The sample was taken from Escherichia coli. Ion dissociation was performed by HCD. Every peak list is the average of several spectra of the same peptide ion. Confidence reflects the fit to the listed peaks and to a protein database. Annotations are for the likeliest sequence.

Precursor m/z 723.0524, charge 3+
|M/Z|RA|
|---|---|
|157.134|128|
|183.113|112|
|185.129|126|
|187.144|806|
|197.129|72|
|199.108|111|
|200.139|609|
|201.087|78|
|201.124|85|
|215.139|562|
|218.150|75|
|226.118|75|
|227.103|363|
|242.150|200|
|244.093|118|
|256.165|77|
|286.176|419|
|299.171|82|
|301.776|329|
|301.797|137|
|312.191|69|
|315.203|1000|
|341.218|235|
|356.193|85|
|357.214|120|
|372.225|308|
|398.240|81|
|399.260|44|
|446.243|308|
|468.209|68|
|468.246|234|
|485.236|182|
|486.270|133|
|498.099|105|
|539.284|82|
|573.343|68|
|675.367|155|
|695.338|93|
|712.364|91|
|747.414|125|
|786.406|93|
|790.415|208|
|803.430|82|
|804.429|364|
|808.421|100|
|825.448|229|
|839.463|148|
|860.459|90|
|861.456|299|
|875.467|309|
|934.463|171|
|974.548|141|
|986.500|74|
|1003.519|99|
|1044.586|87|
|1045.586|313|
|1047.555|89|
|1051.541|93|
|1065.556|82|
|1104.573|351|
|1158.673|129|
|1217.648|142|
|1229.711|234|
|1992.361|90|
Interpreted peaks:
y2	218.150
y3	315.203
y4	446.243
y5	573.343
y7	747.414
y8	804.429
y9	875.467
y10	1003.519
b3	242.150
b4	356.193
b5	485.236
b7	712.364
b8	825.448
b10	1051.541
y2-H2O	200.139
y2-NH3	201.124
y10-NH3	986.500
b5-NH3	468.209
b7-NH3	695.338
b8-NH3	808.421
int(INL)	341.218
int(PELQ)	468.246
int(PELQA)	539.284
Suggested sequence: AGLNEINLPELQAGSSI(me)MPAK, probability 0.99
Mods: methylation on I17; Molecular formula: C94H159N25O31S; Intensity explained: 40%; Bond coverage: 14 of 20